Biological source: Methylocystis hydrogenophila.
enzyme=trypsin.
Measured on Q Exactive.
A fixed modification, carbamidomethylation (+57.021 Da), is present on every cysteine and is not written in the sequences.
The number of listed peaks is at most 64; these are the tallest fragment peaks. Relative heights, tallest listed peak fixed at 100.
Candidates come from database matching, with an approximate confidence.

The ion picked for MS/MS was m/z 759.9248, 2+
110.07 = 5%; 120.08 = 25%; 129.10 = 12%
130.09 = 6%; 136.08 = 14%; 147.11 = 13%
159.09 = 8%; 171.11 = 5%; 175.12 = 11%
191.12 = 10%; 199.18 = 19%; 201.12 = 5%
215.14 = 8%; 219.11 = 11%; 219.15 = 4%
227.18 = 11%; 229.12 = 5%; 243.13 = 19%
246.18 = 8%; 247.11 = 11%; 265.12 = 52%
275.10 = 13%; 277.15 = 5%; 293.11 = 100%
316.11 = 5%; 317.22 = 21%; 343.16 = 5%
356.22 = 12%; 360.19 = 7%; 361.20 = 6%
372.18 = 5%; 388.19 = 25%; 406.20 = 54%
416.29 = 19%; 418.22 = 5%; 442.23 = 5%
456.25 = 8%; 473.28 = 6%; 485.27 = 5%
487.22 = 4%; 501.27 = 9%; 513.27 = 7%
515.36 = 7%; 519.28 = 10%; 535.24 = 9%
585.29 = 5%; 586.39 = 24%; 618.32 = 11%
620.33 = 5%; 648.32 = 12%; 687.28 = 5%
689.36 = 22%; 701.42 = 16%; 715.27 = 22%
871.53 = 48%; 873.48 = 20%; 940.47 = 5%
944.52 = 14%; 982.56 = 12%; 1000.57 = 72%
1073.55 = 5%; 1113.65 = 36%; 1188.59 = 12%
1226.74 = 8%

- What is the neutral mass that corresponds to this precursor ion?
  The value is 1517.835 Da, the product of (m/z − 1.00728) and 2.

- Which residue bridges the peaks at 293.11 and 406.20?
  A gap of 113.09 fits leucine or isoleucine (L/I), residue mass 113.08.

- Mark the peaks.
  129.10 y1-H2O, 130.09 y1-NH3, 136.08 imm Y, 147.11 y1, 171.11 int. LG, 199.18 int. LI-CO, 215.14 int. IE-CO, 227.18 int. LI, 243.13 int. IE, 246.18 y2, 265.12 a2, 275.10 b2-H2O, 277.15 int. YL, 293.11 b2, 317.22 y3, 343.16 int. GDAV, 356.22 int. LIE, 388.19 b3-H2O, 406.20 b3, 416.29 y4, 501.27 b4-H2O, 515.36 y5, 519.28 b4, 586.39 y6, 620.33 a5, 648.32 b5, 701.42 y7, 871.53 y9, 982.56 y10-H2O, 1000.57 y10, 1113.65 y11, 1226.74 y12

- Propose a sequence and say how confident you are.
  EYLIELGDAVVAVK
Estimated confidence: almost certain, 99%

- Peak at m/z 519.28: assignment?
  The ion observed at m/z 519.28 is b4. It represents the first 4 residues (EYLI), charge 1+.

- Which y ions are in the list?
  y1, y2, y3, y4, y5, y6, y7, y9, y10, y11 and y12.

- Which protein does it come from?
  DUF1269 domain-containing protein (EHO51_04960, A0A3G8M4A7, Methylocystis rosea), residues 28 to 41.

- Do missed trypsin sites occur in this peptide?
  Missed cleavages: none.